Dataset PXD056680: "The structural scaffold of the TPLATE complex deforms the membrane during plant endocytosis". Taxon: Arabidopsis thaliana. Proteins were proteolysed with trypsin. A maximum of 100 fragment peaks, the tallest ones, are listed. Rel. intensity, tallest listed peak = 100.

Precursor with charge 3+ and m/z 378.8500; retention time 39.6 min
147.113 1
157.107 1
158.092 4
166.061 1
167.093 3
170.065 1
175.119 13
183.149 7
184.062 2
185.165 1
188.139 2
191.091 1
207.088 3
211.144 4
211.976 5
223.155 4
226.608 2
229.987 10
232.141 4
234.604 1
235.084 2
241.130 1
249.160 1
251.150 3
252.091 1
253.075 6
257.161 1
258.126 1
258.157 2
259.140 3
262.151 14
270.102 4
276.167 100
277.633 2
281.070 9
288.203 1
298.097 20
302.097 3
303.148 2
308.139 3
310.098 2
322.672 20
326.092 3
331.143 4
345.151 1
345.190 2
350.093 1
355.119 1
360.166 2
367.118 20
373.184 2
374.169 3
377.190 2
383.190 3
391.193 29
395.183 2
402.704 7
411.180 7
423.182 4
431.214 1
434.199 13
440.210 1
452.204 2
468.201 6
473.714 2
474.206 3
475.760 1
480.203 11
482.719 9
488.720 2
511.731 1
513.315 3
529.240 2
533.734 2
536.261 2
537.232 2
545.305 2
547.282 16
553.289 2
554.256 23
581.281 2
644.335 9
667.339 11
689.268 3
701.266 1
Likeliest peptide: [+57.0215]-LC[+57.0215]HIYDTR
Probability: 90%
PTMs: carbamidomethylation on the N-terminus and carbamidomethylation on C2 | Molecular formula: C48H75N15O15S | Precursor error: -0.5 ppm | Share of listed intensity explained: 55% | Cleavages seen: 7 of 7 | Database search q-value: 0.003 | Precursor neutral mass: 1133.528 Da
Explained peaks:
  175.119 y1 +R
  276.167 y2 +T
  391.193 y3 +D
  554.256 y4 +Y
  277.633 y4^2
  667.339 y5 +I
  402.704 y6^2 +H
  482.719 y7^2 +C[+57.0215]
  331.143 b2 +[+57.0215]-LC[+57.0215]
  468.201 b3 +H
  234.604 b3^2
  581.281 b4 +I
  157.107 y1-H2O
  158.092 y1-NH3
  258.157 y2-H2O
  259.140 y2-NH3
  373.184 y3-H2O
  374.169 y3-NH3
  537.232 y4-NH3
  473.714 y7-H2O^2
  474.206 y7-NH3^2
  303.148 a2
  440.210 a3
  553.289 a4
  223.155 HI-CO internal
  251.150 HI internal
  270.102 C[+57.0215]H-CO internal
  298.097 C[+57.0215]H internal
  411.180 C[+57.0215]HI internal
  529.240 HIYD internal